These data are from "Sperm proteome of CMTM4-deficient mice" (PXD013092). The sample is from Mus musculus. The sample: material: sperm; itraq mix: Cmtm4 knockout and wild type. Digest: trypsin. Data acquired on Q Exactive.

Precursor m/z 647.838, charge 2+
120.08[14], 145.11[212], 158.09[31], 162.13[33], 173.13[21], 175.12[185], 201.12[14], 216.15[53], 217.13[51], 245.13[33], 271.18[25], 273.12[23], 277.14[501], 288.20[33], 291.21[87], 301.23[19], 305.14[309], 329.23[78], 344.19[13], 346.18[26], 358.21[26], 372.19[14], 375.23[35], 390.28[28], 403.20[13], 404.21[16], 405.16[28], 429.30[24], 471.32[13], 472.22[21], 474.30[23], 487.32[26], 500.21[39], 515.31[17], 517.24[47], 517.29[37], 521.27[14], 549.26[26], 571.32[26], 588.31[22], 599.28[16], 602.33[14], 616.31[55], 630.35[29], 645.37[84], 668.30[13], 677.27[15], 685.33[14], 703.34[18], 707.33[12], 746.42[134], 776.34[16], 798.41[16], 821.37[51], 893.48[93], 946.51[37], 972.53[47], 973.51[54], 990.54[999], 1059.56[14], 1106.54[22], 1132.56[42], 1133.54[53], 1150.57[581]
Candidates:
* [+144.1021]-C[+57.0215]PFTGNVSIR	secure
Modifications: an iTRAQ 4-plex tag on the N-terminus and carbamidomethylation on C1
Chemical formula: C53[13C]3H91N16[15N]O16S
Theoretical neutral mass: 1293.6621 Da
Matched intensity: 69%
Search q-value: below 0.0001
Neutral mass: 1293.661 Da
Peak identities:
* 175.12 = y(1)
* 288.20 = y(2)
* 375.23 = y(3)
* 474.30 = y(4)
* 645.37 = y(6)
* 746.42 = y(7)
* 893.48 = y(8)
* 990.54 = y(9)
* 305.14 = b(1)
* 549.26 = b(3)
* 707.33 = b(5)
* 821.37 = b(6)
* 158.09 = y(1)-NH3
* 271.18 = y(2)-NH3
* 358.21 = y(3)-NH3
* 571.32 = y(5)-NH3
* 972.53 = y(9)-H2O
* 973.51 = y(9)-NH3
* 277.14 = a(1)
* 521.27 = a(3)
* 173.13 = internal-SI-CO
* 201.12 = internal-SI
* 217.13 = internal-PF-CO
* 245.13 = internal-PF
* 273.12 = internal-TGN
* 346.18 = internal-PFT
* 372.19 = internal-TGNV
* 403.20 = internal-PFTG
* 517.24 = internal-PFTGN
* 616.31 = internal-PFTGNV
* 120.08 = F immonium
* 145.11 = cleaved tag